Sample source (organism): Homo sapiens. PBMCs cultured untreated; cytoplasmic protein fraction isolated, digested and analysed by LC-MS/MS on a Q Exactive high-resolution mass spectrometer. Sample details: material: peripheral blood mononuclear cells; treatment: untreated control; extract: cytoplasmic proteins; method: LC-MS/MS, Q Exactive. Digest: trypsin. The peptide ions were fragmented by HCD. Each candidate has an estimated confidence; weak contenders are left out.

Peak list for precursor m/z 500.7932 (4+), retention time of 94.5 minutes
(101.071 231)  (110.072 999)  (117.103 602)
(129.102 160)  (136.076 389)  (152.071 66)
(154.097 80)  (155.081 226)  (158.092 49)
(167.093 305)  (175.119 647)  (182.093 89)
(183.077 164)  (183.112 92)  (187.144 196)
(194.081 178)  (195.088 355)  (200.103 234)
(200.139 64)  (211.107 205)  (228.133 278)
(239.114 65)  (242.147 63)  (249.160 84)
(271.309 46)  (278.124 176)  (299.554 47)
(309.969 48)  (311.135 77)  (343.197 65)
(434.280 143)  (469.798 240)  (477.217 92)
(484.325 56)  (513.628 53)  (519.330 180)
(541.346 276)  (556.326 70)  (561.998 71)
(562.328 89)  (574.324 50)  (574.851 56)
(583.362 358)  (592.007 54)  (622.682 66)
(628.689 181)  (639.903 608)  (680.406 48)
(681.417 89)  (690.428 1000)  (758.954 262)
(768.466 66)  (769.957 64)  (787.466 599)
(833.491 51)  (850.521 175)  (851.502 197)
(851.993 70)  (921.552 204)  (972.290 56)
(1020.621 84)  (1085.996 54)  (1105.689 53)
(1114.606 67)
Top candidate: VQAQGHTLQVAGLRGPVLR (prob. 99%)
Modifications: none
Formula: C87H150N30O24
Theoretical neutral mass: 1999.1439 Da
Precursor error: -0.1 ppm
Protein: Aldehyde dehydrogenase family 16 member A1 (ALDH16A1, Q8IZ83)
Location: 638-656
Observed mass: 1999.144 Da
Labelled peaks:
175.119  y1
484.325  y4
541.346  y5
434.280  y8++
469.798  y9++
519.330  y10++
583.362  y11++
639.903  y12++
690.428  y13++
758.954  y14++
787.466  y15++
851.502  y16++
228.133  b2
158.092  y1-NH3
850.521  y8-NH3
1020.621  y10-NH3
574.851  y11-NH3++
681.417  y13-H2O++
211.107  b2-NH3
200.139  a2
155.081  int GP
167.093  int GH-CO
195.088  int GH
200.103  int QA
239.114  int HT
343.197  int TLQ
101.071  imm. Q
110.072  imm. H